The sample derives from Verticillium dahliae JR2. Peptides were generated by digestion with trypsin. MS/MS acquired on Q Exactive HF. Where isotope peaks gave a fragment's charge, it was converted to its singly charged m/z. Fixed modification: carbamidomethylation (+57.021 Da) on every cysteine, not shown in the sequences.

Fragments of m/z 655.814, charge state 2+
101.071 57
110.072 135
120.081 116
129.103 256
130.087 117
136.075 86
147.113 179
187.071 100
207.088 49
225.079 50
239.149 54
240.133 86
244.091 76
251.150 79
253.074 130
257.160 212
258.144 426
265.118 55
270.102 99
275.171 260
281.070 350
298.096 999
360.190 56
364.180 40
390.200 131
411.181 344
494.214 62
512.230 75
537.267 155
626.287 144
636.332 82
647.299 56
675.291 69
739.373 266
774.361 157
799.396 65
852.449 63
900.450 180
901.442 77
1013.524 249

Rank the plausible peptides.
CHLTYVFDQK
Assignment confidence: 0.99

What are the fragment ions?
y1 147.113 | y2 275.171 | y3 390.200 | y4 537.267 | y5 636.332 | y6 799.396 | y7 900.450 | y8 1013.524 | b2 298.096 | b3 411.181 | b4 512.230 | b5 675.291 | b6 774.361 | y1-H2O 129.103 | y1-NH3 130.087 | y2-H2O 257.160 | y2-NH3 258.144 | b4-H2O 494.214 | a2 270.102 | prec-NH3++ 647.299 | DQ internal 244.091 | HL internal 251.150 | TY internal 265.118 | immonium Q 101.071 | immonium H 110.072 | immonium F 120.081 | immonium Y 136.075

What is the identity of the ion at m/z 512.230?
m/z 512.230 corresponds to b4, i.e. the first 4 residues (CHLT), charge 1+.

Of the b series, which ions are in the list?
b2, b3, b4, b5 and b6.

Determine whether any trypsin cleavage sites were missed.
Zero missed sites.